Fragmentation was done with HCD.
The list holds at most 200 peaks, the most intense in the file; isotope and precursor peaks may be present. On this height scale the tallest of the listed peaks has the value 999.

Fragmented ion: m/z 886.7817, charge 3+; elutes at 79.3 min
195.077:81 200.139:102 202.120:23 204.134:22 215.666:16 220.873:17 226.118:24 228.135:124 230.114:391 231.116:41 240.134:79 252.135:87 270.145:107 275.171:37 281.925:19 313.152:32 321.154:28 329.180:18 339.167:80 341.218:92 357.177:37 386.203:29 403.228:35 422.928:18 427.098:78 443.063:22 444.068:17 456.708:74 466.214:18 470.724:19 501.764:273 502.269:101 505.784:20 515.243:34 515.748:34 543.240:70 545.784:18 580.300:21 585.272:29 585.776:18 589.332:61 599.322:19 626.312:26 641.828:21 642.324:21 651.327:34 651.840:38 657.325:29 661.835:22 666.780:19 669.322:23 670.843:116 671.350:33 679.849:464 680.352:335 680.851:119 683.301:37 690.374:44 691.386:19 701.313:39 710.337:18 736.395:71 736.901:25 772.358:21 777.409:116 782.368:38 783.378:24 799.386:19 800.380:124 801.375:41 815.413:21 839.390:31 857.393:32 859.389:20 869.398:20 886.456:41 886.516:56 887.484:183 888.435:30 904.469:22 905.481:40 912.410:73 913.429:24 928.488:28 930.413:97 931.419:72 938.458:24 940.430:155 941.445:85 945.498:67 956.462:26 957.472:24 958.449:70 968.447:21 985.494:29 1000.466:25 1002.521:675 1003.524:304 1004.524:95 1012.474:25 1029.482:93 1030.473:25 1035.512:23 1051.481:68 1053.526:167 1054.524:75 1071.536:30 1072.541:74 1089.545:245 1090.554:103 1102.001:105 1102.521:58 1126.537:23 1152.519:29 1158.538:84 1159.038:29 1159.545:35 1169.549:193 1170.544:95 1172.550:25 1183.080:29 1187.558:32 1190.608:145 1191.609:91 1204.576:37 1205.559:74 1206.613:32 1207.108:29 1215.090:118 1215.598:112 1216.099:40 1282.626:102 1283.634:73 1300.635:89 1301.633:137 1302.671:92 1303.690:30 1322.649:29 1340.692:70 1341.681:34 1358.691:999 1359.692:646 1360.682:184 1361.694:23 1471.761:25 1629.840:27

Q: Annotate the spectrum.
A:
| m/z | ion |
|---|---|
| 204.134 | y2 +KG |
| 275.171 | y3 +A |
| 403.228 | y4 +Q |
| 202.120 | y4++ |
| 589.332 | y6 +SV |
| 690.374 | y7 +T |
| 777.409 | y8 +S |
| 905.481 | y9 +Q |
| 1002.521 | y10 +P |
| 501.764 | y10++ |
| 1089.545 | y11 +S |
| 1190.608 | y12 +T |
| 1358.691 | y14 +PA |
| 679.849 | y14++ |
| 1471.761 | y15 +L |
| 736.395 | y15++ |
| 1629.840 | y17 +GT |
| 815.413 | y17++ |
| 1215.090 | y26++ |
| 230.114 | b2 +TQ |
| 657.325 | b7 |
| 772.358 | b8 +D |
| 859.389 | b9 +S |
| 930.413 | b10 +A |
| 1029.482 | b11 +V |
| 1187.558 | b13 +GT |
| 1300.635 | b14 +L |
| 386.203 | y4-NH3 |
| 888.435 | y9-NH3 |
| 985.494 | y10-NH3 |
| 1071.536 | y11-H2O |
| 1072.541 | y11-NH3 |
| 1340.692 | y14-H2O |
| 670.843 | y14-H2O++ |
| 1206.613 | y26-NH3++ |
| 912.410 | b10-H2O |
| 1012.474 | b11-NH3 |
| 1169.549 | b13-H2O |
| 1282.626 | b14-H2O |
| 200.139 | internal-AK |
| 226.118 | internal-QP |
| 228.135 | internal-VQ |
| 252.135 | internal-PAT-H2O |
| 270.145 | internal-PAT |
| 313.152 | internal-QPS |
| 329.180 | internal-AVGT |
| 357.177 | internal-PATS |
| 543.240 | internal-PSSGVD |
| 231.116 | b2 13C |
| 502.269 | y10++ 13C |
| 671.350 | y14-H2O++ 13C |
| 680.352 | y14++ 13C |
| 680.851 | y14++ 13C2 |
| 736.901 | y15++ 13C |
| 931.419 | b10 13C |
| 1003.524 | y10 13C |
| 1004.524 | y10 13C2 |
| 1090.554 | y11 13C |
| 1170.544 | b13-H2O 13C |
| 1191.609 | y12 13C |
| 1207.108 | y26-NH3++ 13C |
| 1215.598 | y26++ 13C |
| 1216.099 | y26++ 13C2 |
| 1283.634 | b14-H2O 13C |
| 1301.633 | b14 13C |
| 1359.692 | y14 13C |

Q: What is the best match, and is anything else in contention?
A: TQPSSGVDSAVGTLPATSPQSTSVQAKG - high, 99%

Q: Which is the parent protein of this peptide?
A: Treacle protein (TCOF1, Q13428), residues 1094 to 1121.

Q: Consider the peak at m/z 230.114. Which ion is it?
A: m/z 230.114 is due to b2, that is, the first 2 residues (TQ), charge 1+.

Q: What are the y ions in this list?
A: y2, y3, y4, y6, y7, y8, y9, y10, y11, y12, y14, y15, y17 and y26.

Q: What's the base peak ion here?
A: The peak at m/z 1358.691 is assigned to y14, which represents the last 14 residues (PATSPQSTSVQAKG), charge 1+.